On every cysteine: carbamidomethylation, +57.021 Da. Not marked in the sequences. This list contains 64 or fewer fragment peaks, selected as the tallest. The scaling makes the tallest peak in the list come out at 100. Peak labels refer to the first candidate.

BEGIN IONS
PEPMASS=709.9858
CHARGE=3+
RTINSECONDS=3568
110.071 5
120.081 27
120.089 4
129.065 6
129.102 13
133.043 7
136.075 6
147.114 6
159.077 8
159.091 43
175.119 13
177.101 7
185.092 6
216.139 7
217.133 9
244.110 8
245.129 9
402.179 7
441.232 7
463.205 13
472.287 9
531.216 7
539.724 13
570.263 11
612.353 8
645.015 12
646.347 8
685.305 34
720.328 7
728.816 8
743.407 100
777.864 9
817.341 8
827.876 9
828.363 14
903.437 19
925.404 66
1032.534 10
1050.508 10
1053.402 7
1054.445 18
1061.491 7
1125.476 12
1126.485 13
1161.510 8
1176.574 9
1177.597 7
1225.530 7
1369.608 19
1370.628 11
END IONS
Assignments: {"175.119": "y_1+", "472.287": "y_4+", "646.347": "y_6+", "743.407": "y_7+", "903.437": "y_8+", "1050.508": "y_9+", "539.724": "b_9++", "1225.530": "b_10+", "245.129": "y_2-NH3+", "531.216": "b_9-NH3++", "1161.510": "b_10-CH4SO+", "925.404": "b_16-NH3++", "177.101": "a_2+", "185.092": "internal PS", "110.071": "imm. H", "120.081": "imm. F", "133.043": "imm. C(cam)"}
Proposed sequence: GFLM[Oxidation]QHSNM[Oxidation]FCPSSPISR
Assignment confidence: 90%
Modifications: oxidation on M4 and oxidation on M9; Molecular formula: C90H138N26O28S3; Calculated monoisotopic mass: 2126.9336 Da; Precursor error: +0.9 ppm; Matched intensity: 46%; Residues the ladder does not order: G1-M9, P15-S17
Further peaks fit a co-eluting peptide: SAWGATPSPFAEPEEHEER/3 at m/z 709.65, with b_2+ 159.077, b_4+ 402.179, y_4+ 570.263, y_8+ 1054.445, y_9+ 1125.476, y_11+ 1369.608

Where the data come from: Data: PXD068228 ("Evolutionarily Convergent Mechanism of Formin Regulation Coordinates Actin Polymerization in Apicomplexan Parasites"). The sample was taken from Toxoplasma gondii ME49. Protease used: trypsin. Spectra were acquired on Orbitrap Eclipse.